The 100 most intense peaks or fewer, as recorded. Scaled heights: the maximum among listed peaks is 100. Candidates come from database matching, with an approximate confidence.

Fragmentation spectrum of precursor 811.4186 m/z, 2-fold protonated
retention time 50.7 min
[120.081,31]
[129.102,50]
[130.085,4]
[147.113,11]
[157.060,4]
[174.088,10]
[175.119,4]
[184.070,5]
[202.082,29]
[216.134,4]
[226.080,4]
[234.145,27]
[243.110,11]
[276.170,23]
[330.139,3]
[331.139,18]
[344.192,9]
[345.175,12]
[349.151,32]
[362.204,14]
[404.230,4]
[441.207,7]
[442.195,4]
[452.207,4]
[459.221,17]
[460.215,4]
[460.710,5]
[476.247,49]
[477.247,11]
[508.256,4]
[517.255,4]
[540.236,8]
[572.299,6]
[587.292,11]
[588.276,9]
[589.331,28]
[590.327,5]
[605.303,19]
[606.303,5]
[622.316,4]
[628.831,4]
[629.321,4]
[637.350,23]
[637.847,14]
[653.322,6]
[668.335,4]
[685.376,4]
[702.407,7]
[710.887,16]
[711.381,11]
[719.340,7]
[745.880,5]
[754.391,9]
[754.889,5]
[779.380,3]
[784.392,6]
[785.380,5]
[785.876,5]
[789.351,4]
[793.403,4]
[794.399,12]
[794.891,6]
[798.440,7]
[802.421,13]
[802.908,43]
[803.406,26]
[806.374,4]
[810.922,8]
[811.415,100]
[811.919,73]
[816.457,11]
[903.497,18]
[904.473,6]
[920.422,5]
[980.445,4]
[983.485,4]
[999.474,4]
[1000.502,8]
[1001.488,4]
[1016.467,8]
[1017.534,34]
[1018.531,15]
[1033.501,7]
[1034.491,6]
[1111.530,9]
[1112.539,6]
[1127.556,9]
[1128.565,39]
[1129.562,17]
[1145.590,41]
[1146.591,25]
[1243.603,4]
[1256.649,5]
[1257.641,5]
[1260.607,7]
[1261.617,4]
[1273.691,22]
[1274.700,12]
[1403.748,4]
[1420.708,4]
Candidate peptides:
1. NSFKQNSNLLNQSK 0.99
Elemental formula: C68H112N22O24; Measured neutral mass: 1620.823 Da
Fragment annotation: 147.113 [y1]; 234.145 [y2]; 362.204 [y3]; 476.247 [y4]; 589.331 [y5]; 702.407 [y6]; 816.457 [y7]; 903.497 [y8]; 1017.534 [y9]; 1145.590 [y10]; 1273.691 [y11]; 637.350 [y11 2+]; 710.887 [y12 2+]; 754.391 [y13 2+]; 202.082 [b2]; 349.151 [b3]; 605.303 [b5]; 719.340 [b6]; 806.374 [b7]; 920.422 [b8]; 460.710 [b8 2+]; 1033.501 [b9]; 517.255 [b9 2+]; 129.102 [y1-H2O]; 130.085 [y1-NH3]; 216.134 [y2-H2O]; 344.192 [y3-H2O]; 345.175 [y3-NH3]; 459.221 [y4-NH3]; 572.299 [y5-NH3]; 798.440 [y7-H2O]; 1000.502 [y9-NH3]; 1256.649 [y11-NH3]; 628.831 [y11-NH3 2+]; 1403.748 [y12-NH3]; 745.880 [y13-NH3 2+]; 184.070 [b2-H2O]; 331.139 [b3-H2O]; 460.215 [b4-NH3]; 587.292 [b5-H2O]; 588.276 [b5-NH3]; 789.351 [b7-NH3]; 452.207 [b8-NH3 2+]; 1016.467 [b9-NH3]; 508.256 [b9-H2O 2+]; 1128.565 [b10-H2O]; 1243.603 [b11-NH3]; 622.316 [b11-NH3 2+]; 174.088 [a2]; 802.421 [p-H2O 2+]; 802.908 [p-NH3 2+]; 811.415 [p 2+]; 243.110 [internal-QN]; 276.170 [internal-FK]; 330.139 [internal-QNS]; 404.230 [internal-FKQ]; 120.081 [Imm-F]; 477.247 [y4 M+1]; 606.303 [b5 M+1]; 637.847 [y11 2+ M+1]; 754.889 [y13 2+ M+1]; 803.406 [p-NH3 2+ M+1]; 811.919 [p 2+ M+1]; 1018.531 [y9 M+1]; 1129.562 [b10-H2O M+1]; 1146.591 [y10 M+1]; 1257.641 [y11-NH3 M+1]; 1274.700 [y11 M+1]

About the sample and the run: Recorded for this sample: run type: standard. Peptides were fragmented with HCD. No biological sample was used; the peptides were synthesised.